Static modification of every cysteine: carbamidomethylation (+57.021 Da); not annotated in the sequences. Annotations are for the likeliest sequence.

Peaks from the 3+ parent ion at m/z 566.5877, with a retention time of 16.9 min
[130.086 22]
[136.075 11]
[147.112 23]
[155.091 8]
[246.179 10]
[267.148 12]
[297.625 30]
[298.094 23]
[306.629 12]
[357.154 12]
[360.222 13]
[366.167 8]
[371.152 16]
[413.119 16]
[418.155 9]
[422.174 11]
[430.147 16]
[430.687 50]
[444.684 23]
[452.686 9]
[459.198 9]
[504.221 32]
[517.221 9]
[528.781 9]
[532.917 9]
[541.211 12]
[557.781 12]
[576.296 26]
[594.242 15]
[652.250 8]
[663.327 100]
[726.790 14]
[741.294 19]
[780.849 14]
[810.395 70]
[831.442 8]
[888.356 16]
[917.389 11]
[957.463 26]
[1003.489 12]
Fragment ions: 147.112 y1, 246.179 y2, 360.222 y3, 576.296 y5, 663.327 y6, 810.395 y7, 957.463 y8, 780.849 y13^2+, 298.094 b2, 413.119 b3, 541.211 b4, 306.629 b5^2+, 741.294 b6, 371.152 b6^2+, 888.356 b7, 444.684 b7^2+, 726.790 b12^2+, 130.086 y1-17, 594.242 b5-18, 297.625 b5-18^2+, 418.155 internal SSEN
Assignment: HCDKAEFFSSENVK
Conf.: secure, 99%
Elemental formula: C73H108N20O25S; Theoretical neutral mass: 1696.7515 Da; Precursor error: -6.0 ppm; Source protein: C1GALT1-specific chaperone 1 (C1GALT1C1, Q96EU7); Protein positions: 93-106; Protein's organism: Homo sapiens; Observed mass: 1696.741 Da; Residues the ladder does not order: S10-E11

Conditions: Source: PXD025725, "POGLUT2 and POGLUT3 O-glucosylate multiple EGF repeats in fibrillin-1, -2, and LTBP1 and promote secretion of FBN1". The sample under study is from Homo sapiens. Cleavage enzyme: trypsin. The instrument in this experiment was Q Exactive; ions were fragmented by HCD.